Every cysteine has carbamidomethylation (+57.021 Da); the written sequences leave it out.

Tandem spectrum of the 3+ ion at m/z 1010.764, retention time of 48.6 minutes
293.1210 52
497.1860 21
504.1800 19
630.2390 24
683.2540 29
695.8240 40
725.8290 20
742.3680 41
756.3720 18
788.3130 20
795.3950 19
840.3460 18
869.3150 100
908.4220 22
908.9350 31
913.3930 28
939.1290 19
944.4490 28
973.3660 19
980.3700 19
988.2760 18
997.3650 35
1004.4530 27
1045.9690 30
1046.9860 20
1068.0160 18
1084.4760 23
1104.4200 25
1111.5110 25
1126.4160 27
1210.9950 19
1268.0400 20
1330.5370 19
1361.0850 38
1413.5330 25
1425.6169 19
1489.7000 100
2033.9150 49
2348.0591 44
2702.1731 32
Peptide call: EDLAALEKDFEEVGAESAEGAGEGEGEEY 90%
Calculated monoisotopic mass: 3029.2785 Da
Neutral mass: 3029.270 Da
Annotated peaks: y(4) 497.19; y(6) 683.25; y(8) 869.32; y(10) 997.37; y(11) 1126.42; y(14) 1413.53; b(7) 742.37; b(12)^2 695.82; b(13) 1489.70; b(19) 2033.92; b(20)^2 1045.97; b(23) 2348.06; b(17)-18^2 908.42; b(27)-18 2702.17

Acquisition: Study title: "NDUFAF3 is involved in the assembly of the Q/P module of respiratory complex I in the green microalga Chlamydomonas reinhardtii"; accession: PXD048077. The specimen is from Chlamydomonas reinhardtii. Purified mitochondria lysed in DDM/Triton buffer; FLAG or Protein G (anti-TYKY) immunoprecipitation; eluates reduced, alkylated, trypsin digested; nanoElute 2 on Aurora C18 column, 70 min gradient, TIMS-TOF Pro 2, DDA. The proteins were cleaved with trypsin. Acquisition was done on Q Exactive.